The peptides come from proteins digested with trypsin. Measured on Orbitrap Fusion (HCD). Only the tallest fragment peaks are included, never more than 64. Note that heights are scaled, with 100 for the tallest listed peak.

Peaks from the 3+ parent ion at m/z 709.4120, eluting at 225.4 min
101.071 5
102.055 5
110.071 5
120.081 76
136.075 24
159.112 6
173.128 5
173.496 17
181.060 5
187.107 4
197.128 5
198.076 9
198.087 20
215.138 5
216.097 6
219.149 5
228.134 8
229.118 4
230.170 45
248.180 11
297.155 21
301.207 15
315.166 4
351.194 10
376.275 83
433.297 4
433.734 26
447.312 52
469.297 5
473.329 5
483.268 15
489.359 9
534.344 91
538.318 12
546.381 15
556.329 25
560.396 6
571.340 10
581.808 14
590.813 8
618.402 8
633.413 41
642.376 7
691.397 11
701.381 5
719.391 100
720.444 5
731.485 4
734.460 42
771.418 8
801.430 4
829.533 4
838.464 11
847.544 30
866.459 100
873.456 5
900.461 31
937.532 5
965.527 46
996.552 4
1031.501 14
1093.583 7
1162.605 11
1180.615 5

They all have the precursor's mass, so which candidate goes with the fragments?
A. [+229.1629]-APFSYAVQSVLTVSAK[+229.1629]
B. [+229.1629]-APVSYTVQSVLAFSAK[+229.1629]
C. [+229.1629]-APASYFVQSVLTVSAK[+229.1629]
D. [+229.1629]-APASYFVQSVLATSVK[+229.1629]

(C)

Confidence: high, 99%
Peak annotations: 101.071 = imm Q; 120.081 = imm F; 136.075 = imm Y; 159.112 = SV-CO internal; 187.107 = SV internal; 197.128 = LT-H2O internal; 198.087 = QS-H2O internal; 215.138 = LT internal; 216.097 = QS internal; 228.134 = VQ internal; 230.170 = tag ion; 297.155 = VQS-H2O internal; 301.207 = b1; 315.166 = VQS internal; 376.275 = y1; 447.312 = y2; 469.297 = b3; 534.344 = y3; 538.318 = b4-H2O; 556.329 = b4; 633.413 = y4; 691.397 = a5; 701.381 = b5-H2O; 719.391 = b5; 734.460 = y5; 829.533 = y6-H2O; 838.464 = a6; 847.544 = y6; 866.459 = b6; 937.532 = a7; 965.527 = b7; 1093.583 = b8; 1162.605 = b9-H2O; 1180.615 = b9